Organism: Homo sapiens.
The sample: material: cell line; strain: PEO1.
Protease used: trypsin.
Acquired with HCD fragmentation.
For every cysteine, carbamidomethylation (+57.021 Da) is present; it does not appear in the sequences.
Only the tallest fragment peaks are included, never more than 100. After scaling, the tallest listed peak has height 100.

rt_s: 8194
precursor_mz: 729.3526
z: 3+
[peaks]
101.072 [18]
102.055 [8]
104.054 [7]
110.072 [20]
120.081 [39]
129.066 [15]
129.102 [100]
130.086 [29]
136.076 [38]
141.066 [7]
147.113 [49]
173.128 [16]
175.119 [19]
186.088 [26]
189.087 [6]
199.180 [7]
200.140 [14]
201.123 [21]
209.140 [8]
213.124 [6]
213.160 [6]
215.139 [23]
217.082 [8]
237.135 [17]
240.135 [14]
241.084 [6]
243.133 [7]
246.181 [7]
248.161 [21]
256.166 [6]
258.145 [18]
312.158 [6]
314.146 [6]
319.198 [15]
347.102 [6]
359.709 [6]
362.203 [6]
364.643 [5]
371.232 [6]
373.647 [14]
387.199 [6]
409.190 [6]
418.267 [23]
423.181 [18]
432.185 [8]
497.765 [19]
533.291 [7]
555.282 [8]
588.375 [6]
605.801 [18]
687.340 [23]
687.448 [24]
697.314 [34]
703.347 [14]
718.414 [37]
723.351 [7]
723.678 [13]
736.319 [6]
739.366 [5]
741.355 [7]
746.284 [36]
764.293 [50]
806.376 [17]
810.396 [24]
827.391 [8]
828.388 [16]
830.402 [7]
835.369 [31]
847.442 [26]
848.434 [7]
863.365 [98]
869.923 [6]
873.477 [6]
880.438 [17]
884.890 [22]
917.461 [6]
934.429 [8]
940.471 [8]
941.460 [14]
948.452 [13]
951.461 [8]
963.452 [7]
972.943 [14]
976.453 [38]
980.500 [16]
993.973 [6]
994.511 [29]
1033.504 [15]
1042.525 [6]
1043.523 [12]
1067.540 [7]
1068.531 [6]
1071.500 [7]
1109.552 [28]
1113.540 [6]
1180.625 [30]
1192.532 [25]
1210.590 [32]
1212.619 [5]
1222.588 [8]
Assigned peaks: E immonium at 102.06; F immonium at 120.08; y1-18 at 129.10; y1-17 at 130.09; y1 at 147.11; internal ES-28 at 189.09; y4-17^2 at 201.12; internal VL at 213.16; internal LT at 215.14; internal ES at 217.08; y2 at 248.16; y5-18^2 at 258.15; y3 at 319.20; y7^2 at 359.71; b7-18^2 at 373.65; y4 at 418.27; b8-18^2 at 423.18; b8^2 at 432.19; y9^2 at 497.77; y5 at 533.29; y10^2 at 555.28; y11^2 at 605.80; y7 at 718.41; prec-18^3 at 723.35; prec-17^3 at 723.68; b7-18 at 746.28; b7 at 764.29; b15^2 at 827.39; a8 at 835.37; y8 at 847.44; b8 at 863.37; b16^2 at 884.89; b17^2 at 934.43; a9 at 948.45; b9 at 976.45; y9 at 994.51; y10 at 1109.55; b11 at 1192.53; y11 at 1210.59
ID: RESCGSSVLTDFEGKDVATK 99%
Theoretical neutral mass: 2185.0321 Da
Bond coverage: 12 of 19
Order not fixed by the main ion series: R1-S7, G14-K15